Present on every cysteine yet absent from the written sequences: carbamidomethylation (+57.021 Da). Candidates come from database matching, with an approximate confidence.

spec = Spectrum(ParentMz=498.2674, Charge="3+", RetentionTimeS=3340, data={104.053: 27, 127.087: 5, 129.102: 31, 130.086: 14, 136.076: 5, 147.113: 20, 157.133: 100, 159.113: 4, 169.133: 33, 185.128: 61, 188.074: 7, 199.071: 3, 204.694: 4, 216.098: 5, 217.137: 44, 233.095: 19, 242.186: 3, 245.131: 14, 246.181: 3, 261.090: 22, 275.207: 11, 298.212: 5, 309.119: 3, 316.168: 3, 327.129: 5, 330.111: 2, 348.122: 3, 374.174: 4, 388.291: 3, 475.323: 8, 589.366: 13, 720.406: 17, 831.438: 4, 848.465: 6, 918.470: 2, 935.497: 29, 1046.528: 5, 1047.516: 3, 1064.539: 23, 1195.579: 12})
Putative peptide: LAIMESQMNSLKK, 99%
Modified residues: none
Formula: C63H113N17O20S2
Share of listed intensity explained: 88%
Bonds covered: 11 of 12
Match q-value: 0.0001
Precursor neutral mass: 1491.780 Da
Order not shown by the fragments: L1-A2
Peak assignments:
  104.05 Imm-M
  129.10 y1-H2O
  130.09 y1-NH3
  147.11 y1
  157.13 a2
  185.13 b2
  216.10 internal-SQ
  217.14 internal-IM-CO
  233.10 internal-ME-CO
  242.19 internal-LK
  245.13 internal-IM
  261.09 internal-ME
  275.21 y2
  298.21 b3
  316.17 internal-AIM
  330.11 internal-MES-H2O
  348.12 internal-MES
  374.17 internal-IME
  388.29 y3
  475.32 y4
  589.37 y5
  720.41 y6
  831.44 y7-NH3
  848.47 y7
  918.47 y8-NH3
  935.50 y8
  1046.53 y9-H2O
  1047.52 y9-NH3
  1064.54 y9
  1195.58 y10

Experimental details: Enzymatic digestion was performed using trypsin. Recorded on Q Exactive.